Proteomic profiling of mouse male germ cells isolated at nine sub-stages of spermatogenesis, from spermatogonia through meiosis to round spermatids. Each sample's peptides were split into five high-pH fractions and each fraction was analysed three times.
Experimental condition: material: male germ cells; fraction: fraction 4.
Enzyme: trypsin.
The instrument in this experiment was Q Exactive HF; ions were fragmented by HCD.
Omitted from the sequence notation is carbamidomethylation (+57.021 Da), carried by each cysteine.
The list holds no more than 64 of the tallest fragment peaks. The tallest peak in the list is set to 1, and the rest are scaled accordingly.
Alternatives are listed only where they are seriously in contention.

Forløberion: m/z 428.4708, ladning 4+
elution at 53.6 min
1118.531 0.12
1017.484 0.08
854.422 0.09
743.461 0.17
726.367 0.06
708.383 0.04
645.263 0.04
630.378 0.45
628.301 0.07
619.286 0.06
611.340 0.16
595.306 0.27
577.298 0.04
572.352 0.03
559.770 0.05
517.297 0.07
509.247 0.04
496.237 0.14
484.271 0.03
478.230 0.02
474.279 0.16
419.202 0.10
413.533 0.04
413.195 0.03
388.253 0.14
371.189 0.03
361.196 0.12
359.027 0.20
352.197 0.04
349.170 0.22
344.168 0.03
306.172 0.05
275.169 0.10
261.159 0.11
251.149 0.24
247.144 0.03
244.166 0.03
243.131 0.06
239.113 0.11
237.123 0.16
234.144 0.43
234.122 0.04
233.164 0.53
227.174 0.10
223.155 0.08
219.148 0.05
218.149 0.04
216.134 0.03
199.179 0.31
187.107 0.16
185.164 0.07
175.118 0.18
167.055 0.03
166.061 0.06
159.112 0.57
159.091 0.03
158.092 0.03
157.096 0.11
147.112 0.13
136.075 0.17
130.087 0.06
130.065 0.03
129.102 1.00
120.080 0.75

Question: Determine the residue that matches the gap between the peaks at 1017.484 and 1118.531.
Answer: Taking the difference yields 101.047, in agreement with threonine (T), residue mass 101.048.

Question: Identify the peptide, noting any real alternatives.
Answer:
1. GVSVLHTYQDHLWR (confidence 99%)

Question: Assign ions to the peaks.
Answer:
* 129.102 = a2
* 136.075 = Imm-Y
* 157.096 = b2
* 158.092 = y1-NH3
* 159.091 = Imm-W
* 175.118 = y1
* 216.134 = a3
* 306.172 = y4++
* 344.168 = y2-NH3
* 352.197 = internal LHT
* 361.196 = y2
* 419.202 = y9+++
* 474.279 = y3
* 509.247 = y7++
* 559.770 = y8++
* 611.340 = y4
* 628.301 = y9++
* 726.367 = y5
* 854.422 = y6
* 1017.484 = y7
* 1118.531 = y8

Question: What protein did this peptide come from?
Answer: Eukaryotic translation initiation factor 2D (Eif2d, Q61211), residues 165 to 178.